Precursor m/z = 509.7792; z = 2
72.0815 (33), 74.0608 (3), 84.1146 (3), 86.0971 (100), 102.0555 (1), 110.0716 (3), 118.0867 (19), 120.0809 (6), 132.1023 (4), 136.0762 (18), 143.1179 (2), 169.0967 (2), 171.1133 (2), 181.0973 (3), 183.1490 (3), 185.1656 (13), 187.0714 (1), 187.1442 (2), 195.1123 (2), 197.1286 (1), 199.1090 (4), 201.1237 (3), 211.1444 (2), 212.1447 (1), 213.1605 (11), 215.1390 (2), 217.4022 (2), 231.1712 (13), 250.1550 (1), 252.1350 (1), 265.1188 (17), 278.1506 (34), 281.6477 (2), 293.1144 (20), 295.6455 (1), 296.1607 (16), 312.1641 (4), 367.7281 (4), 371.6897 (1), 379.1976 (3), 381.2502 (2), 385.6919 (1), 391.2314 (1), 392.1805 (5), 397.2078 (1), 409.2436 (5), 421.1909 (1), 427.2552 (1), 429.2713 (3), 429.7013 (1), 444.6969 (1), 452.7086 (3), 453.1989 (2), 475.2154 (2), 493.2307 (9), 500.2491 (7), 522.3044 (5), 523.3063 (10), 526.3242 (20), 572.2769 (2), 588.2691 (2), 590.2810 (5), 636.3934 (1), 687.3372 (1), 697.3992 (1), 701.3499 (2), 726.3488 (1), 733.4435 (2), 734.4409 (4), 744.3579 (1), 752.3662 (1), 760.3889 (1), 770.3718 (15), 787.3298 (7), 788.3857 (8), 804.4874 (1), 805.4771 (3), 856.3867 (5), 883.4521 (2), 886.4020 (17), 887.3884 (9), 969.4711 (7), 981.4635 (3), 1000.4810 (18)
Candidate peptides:
#1 YEVTPPTLV	near certain, 99%
Modifications: none
Molecular formula: C48H75N9O15
Precursor error: +5.5 ppm
Share of listed intensity explained: 68%
Cleavages seen: 7 of 8
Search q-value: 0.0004
Organism: Homo sapiens
Precursor neutral mass: 1017.544 Da
Residues the ladder does not order: Y1-E2
Peak identities: 86.0971 [Imm-L/I], 278.1506 [int TPP-H2O], 72.0815 [Imm-V], 293.1144 [b2+], 526.3242 [y5+], 118.0867 [y1+], 136.0762 [Imm-Y], 265.1188 [a2+], 296.1607 [int TPP], 770.3718 [b7-H2O+], 231.1712 [y2+], 213.1605 [y2-H2O+], 493.2307 [b4+], 788.3857 [b7+], 409.2436 [int PPTL], 590.2810 [b5+], 392.1805 [b3+], 199.1090 [int TP], 181.0973 [int TP-H2O], 201.1237 [int VT], 74.0608 [Imm-T], 429.2713 [y4+], 171.1133 [int TP-CO], 187.1442 [int TL-CO], 475.2154 [b4-H2O+], 215.1390 [int TL], 883.4521 [b8-H2O+], 195.1123 [int PP], 572.2769 [b5-H2O+], 687.3372 [b6+], 760.3889 [a7+], 397.2078 [int TPPT], 197.1286 [int TL-H2O], 102.0555 [Imm-E]

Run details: In terms of species, the sample is from Homo sapiens. Experimental condition: extract: MHC class I immunoprecipitated peptides. Digestion enzyme: none used. Instrument of acquisition: orbitrap.